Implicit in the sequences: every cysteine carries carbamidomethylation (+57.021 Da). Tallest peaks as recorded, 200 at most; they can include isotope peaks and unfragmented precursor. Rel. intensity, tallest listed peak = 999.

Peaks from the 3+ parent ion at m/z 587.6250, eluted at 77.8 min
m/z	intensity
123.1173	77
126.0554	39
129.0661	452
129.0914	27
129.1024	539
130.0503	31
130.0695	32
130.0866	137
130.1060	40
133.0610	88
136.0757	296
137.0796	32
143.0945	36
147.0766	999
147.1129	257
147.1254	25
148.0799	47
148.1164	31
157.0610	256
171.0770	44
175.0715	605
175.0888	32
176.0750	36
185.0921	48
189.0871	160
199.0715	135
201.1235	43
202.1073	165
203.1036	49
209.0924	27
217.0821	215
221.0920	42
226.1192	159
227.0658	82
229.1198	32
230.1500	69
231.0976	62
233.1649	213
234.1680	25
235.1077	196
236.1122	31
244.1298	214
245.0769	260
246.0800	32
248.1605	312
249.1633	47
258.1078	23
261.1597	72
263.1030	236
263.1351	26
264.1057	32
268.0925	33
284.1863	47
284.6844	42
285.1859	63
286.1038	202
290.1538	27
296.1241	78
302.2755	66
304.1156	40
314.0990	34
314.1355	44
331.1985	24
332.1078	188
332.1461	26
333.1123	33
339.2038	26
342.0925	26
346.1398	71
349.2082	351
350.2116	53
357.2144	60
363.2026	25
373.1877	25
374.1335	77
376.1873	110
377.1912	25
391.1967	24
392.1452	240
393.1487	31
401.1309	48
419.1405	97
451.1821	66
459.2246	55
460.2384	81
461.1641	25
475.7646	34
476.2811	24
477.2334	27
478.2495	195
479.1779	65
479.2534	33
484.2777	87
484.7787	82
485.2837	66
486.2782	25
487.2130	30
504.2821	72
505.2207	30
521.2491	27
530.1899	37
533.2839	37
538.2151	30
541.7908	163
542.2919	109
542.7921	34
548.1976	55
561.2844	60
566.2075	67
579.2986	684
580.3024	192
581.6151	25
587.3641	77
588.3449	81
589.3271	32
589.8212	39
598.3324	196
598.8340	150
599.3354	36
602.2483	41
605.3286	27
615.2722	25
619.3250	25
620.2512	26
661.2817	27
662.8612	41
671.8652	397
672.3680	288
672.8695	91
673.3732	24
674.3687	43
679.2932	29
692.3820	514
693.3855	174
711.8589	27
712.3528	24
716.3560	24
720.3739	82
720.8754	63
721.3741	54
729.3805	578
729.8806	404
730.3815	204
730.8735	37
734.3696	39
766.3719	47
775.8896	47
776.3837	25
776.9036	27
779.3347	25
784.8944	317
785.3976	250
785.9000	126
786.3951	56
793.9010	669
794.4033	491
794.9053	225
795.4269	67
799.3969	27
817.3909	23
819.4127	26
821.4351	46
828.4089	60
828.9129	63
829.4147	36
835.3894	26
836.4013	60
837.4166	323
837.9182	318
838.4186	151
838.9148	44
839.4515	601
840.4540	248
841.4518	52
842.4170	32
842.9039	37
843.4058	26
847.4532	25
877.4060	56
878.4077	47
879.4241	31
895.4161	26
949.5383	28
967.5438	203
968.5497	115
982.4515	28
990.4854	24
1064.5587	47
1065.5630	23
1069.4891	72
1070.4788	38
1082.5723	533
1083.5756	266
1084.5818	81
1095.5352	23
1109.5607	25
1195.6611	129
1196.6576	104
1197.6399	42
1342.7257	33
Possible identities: {"SSEDFIDKFLTETTK": 0.99}
Chemical formula: C78H121N17O29
Theoretical neutral mass: 1759.8516 Da
Precursor mass error: +0.9 ppm
Share of listed intensity explained: 83%
Bonds covered: 14 of 14
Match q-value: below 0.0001
Protein match: ATP synthase subunit b, chloroplastic (atpG, D1J794)
Residues: 112-126
Neutral mass: 1759.853 Da
Fragment ions: 129.1024 = y1-H2O; 130.0866 = y1-NH3; 147.0766 = a2; 147.1129 = y1; 148.0799 = a2 13C; 148.1164 = y1 13C; 157.0610 = b2-H2O; 175.0715 = b2; 176.0750 = b2 13C; 185.0921 = internal TT-H2O; 189.0871 = internal SE-CO; 199.0715 = internal SE-H2O; 201.1235 = internal ID-CO; 203.1036 = internal TT; 217.0821 = internal SE; 227.0658 = internal ED-H2O; 229.1198 = internal ID; 230.1500 = y2-H2O; 231.0976 = internal TE; 233.1649 = internal FI-CO; 234.1680 = internal FI-CO 13C; 235.1077 = internal DF-CO; 236.1122 = internal DF-CO 13C; 244.1298 = internal DK; 245.0769 = internal ED; 246.0800 = internal ED 13C; 248.1605 = y2; 249.1633 = y2 13C; 261.1597 = internal FI; 263.1030 = internal DF; 264.1057 = internal DF 13C; 286.1038 = b3-H2O; 290.1538 = y5^2; 304.1156 = b3; 314.0990 = internal SED-H2O; 314.1355 = internal TET-H2O; 331.1985 = y3-H2O; 332.1078 = internal SED; 332.1461 = internal TET; 333.1123 = internal SED 13C; 349.2082 = y3; 350.2116 = y3 13C; 357.2144 = internal IDK; 374.1335 = internal EDF-H2O; 376.1873 = internal DFI; 377.1912 = internal DFI 13C; 391.1967 = internal DKF; 392.1452 = internal EDF; 393.1487 = internal EDF 13C; 401.1309 = b4-H2O; 419.1405 = b4; 460.2384 = y4-H2O; 475.7646 = y8-NH3^2; 478.2495 = y4; 479.1779 = internal SEDF; 479.2534 = y4 13C; 484.2777 = y8^2; 484.7787 = y8^2 13C; 485.2837 = y8^2 13C2; 504.2821 = internal FIDK; 538.2151 = a5; 541.7908 = y9^2; 542.2919 = y9^2 13C; 542.7921 = y9^2 13C2; 548.1976 = b5-H2O; 561.2844 = y5-H2O; 566.2075 = b5; 579.2986 = y5; 580.3024 = y5 13C; 581.6151 = prec-H2O^3; 589.3271 = y10-H2O^2; 589.8212 = y10-NH3^2; 598.3324 = y10^2; 598.8340 = y10^2 13C; 599.3354 = y10^2 13C2; 661.2817 = b6-H2O; 662.8612 = y11-H2O^2; 671.8652 = y11^2; 672.3680 = y11^2 13C; 672.8695 = y11^2 13C2; 673.3732 = y11^2 13C3; 674.3687 = y6-H2O; 679.2932 = b6; 692.3820 = y6; 693.3855 = y6 13C; 720.3739 = y12-H2O^2; 720.8754 = y12-H2O^2 13C; 721.3741 = y12-H2O^2 13C2; 729.3805 = y12^2; 729.8806 = y12^2 13C; 730.3815 = y12^2 13C2; 784.8944 = y13-H2O^2; 785.3976 = y13-H2O^2 13C; 785.9000 = y13-H2O^2 13C2; 786.3951 = y13-H2O^2 13C3; 793.9010 = y13^2; 794.4033 = y13^2 13C; 794.9053 = y13^2 13C2; 821.4351 = y7-H2O; 828.4089 = y14-H2O^2; 828.9129 = y14-H2O^2 13C; 829.4147 = y14-H2O^2 13C2; 837.4166 = y14^2; 837.9182 = y14^2 13C; 838.4186 = y14^2 13C2; 838.9148 = y14^2 13C3; 839.4515 = y7; 840.4540 = y7 13C; 841.4518 = y7 13C2; 949.5383 = y8-H2O; 967.5438 = y8; 968.5497 = y8 13C; 1064.5587 = y9-H2O; 1065.5630 = y9-H2O 13C; 1069.4891 = b9; 1082.5723 = y9; 1083.5756 = y9 13C; 1084.5818 = y9 13C2; 1195.6611 = y10; 1196.6576 = y10 13C; 1342.7257 = y11

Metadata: The sample comes from Ectocarpus siliculosus. Digestion was done with trypsin. Instrument: Q Exactive HF-X; fragmentation: HCD.